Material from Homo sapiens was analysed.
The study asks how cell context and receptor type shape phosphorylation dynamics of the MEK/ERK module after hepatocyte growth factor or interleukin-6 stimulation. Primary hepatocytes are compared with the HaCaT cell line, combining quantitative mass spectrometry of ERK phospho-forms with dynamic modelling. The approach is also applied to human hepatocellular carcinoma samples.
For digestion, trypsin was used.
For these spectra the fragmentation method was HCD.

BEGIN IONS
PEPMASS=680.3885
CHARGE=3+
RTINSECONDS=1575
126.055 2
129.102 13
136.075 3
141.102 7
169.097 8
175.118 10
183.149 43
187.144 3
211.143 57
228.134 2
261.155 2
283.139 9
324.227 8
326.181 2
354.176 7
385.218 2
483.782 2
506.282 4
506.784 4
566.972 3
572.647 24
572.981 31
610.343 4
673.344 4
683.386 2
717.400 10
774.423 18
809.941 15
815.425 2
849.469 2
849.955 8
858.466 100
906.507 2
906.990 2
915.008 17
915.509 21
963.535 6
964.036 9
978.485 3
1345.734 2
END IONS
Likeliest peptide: IPLPANAPVAEQVSALHRR
Estimated confidence: 90%
Lower-ranked matches: n/a
Elemental formula: C90H151N29O25
Monoisotopic mass: 2038.1436 Da
Matched intensity: 88%
Bond coverage: 8 of 18
Protein: Beta-ureidopropionase (UPB1, Q9UBR1)
Organism: Homo sapiens
Residues whose order the peaks leave open: A7-E11, Q12-R18
Marked peaks: 175.12 (y1 +R), 483.78 (y8++), 717.40 (y13++), 774.42 (y14++ +N), 809.94 (y15++ +A), 858.47 (y16++ +P), 572.65 (y16+++), 915.01 (y17++ +L), 610.34 (y17+++), 963.54 (y18++ +P), 211.14 (b2 +IP), 324.23 (b3 +L), 1345.73 (y12-NH3), 849.47 (y16-H2O++), 849.96 (y16-NH3++), 183.15 (a2), 141.10 (internal-PA-CO), 169.10 (internal-PA), 228.13 (internal-QV), 283.14 (internal-PAN), 354.18 (internal-PANA), 572.98 (y16+++ M+1), 915.51 (y17++ M+1), 964.04 (y18++ M+1)